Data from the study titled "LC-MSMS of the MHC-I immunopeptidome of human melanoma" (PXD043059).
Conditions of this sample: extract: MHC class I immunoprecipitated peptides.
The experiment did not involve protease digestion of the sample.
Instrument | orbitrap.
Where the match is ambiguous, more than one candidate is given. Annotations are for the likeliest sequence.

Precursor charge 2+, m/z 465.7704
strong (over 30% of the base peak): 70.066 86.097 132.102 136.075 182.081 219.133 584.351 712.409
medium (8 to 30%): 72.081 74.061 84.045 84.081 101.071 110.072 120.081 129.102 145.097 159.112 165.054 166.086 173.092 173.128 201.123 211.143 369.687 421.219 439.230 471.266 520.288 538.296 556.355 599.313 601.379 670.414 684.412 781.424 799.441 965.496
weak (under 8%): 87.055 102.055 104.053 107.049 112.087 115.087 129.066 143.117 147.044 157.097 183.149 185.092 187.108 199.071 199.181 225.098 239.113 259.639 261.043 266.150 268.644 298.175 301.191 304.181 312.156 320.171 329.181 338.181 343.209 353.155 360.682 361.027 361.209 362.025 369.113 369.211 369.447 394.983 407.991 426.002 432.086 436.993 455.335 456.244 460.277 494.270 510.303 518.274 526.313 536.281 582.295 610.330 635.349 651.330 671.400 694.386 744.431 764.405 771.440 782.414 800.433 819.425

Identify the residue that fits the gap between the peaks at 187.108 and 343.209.
The step is 156.101; arginine (R) has residue mass 156.101 and matches it.

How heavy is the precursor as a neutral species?
Neutral mass = 2 × (m/z − 1.00728) = 929.526 Da.

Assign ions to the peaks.
72.081	immonium V
84.045	immonium Q-NH3
86.097	immonium L/I
101.071	immonium Q
112.087	immonium R-NH3
132.102	y1
159.112	a2
187.108	b2
201.123	y2-H2O
219.133	y2
329.181	y3-H2O
343.209	b3
460.277	y4
471.266	b5
556.355	a6
584.351	b6
684.412	a7
712.409	b7
744.431	y7
781.424	b8-H2O
782.414	b8-NH3
799.441	b8

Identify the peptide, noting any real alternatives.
{"SVRAGLQSL": "high, 98%"}

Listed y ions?
y1, y2, y4 and y7.

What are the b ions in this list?
b2, b3, b5, b6, b7 and b8.